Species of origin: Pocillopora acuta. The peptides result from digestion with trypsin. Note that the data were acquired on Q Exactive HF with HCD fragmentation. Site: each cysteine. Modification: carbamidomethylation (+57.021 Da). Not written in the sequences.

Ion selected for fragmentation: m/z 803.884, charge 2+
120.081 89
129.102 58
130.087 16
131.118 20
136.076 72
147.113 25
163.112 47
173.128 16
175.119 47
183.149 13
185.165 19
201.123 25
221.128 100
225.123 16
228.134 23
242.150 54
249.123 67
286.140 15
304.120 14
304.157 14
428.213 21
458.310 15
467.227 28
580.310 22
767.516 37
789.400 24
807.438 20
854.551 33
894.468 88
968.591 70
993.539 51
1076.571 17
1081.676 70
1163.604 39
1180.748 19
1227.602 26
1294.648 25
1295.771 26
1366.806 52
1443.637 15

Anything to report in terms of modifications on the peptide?
Yes, this peptide has oxidation on M5.

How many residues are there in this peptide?
The peptide is 13 residues long.

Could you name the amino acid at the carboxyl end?
Residue: arginine (R).

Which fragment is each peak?
y1 (175.119), y2 (304.157), y3 (467.227), y4 (580.310), y6 (807.438), y7 (894.468), y8 (993.539), y10 (1227.602), b2 (249.123), y9-CH4SO (1076.571), y10-CH4SO (1163.604), y11-CH4SO (1294.648), a2 (221.128), int NL (228.134), Imm-F (120.081), Imm-Y (136.076)

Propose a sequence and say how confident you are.
1) TFMSM[+15.9949]VSNLLYER, firm

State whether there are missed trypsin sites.
Count: 0.

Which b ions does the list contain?
b2.